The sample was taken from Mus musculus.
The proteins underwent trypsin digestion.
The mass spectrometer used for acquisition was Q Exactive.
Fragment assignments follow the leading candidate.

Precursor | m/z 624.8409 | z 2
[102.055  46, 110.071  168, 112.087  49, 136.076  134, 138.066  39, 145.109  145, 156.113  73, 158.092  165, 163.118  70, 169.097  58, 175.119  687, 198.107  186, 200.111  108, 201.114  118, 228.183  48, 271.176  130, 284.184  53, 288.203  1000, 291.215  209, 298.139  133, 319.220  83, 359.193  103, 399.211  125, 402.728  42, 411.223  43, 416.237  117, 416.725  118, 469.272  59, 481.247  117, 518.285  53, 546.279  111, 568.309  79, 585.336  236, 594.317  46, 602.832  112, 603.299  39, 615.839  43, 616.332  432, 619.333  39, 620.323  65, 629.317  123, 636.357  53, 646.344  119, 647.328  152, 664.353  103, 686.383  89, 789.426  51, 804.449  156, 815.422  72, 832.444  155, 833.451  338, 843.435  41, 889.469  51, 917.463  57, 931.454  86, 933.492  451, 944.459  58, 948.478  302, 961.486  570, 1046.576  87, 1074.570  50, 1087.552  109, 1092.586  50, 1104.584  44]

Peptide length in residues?
9 amino acid residues.

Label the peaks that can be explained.
288.203 (y2), 175.119 (y1), 961.486 (b7), 933.492 (a7), 616.332 (parent-NH3++), 833.451 (y7), 948.478 (y8), 585.336 (y5), 158.092 (y1-NH3), 804.449 (a6), 832.444 (b6), 647.328 (b4-NH3), 145.109 (whole tag), 298.139 (int(PAE)), 271.176 (y2-NH3), 399.211 (b2-NH3), 646.344 (b4-H2O), 416.725 (b6++), 481.247 (b7++), 416.237 (b2), 546.279 (b3-NH3), 664.353 (b4), 686.383 (y6), 1046.576 (a8), 931.454 (y8-NH3), 568.309 (y5-NH3), 815.422 (b6-NH3), 944.459 (b7-NH3), 169.097 (int(PA)), 636.357 (a4), 1074.570 (b8), 112.087 (imm R-NH3), 102.055 (imm E), 615.839 (parent-H2O++), 411.223 (int(PAEL))

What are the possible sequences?
[+144.1021]-RDFTPAELR - 99%

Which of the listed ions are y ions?
y1, y2, y5, y6, y7 and y8.

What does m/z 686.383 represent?
You are looking at y6 at m/z 686.383, which corresponds to the last 6 residues (TPAELR), charge 1+.

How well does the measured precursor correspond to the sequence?
Theory gives m/z 624.8445; the error is then -5.7 ppm.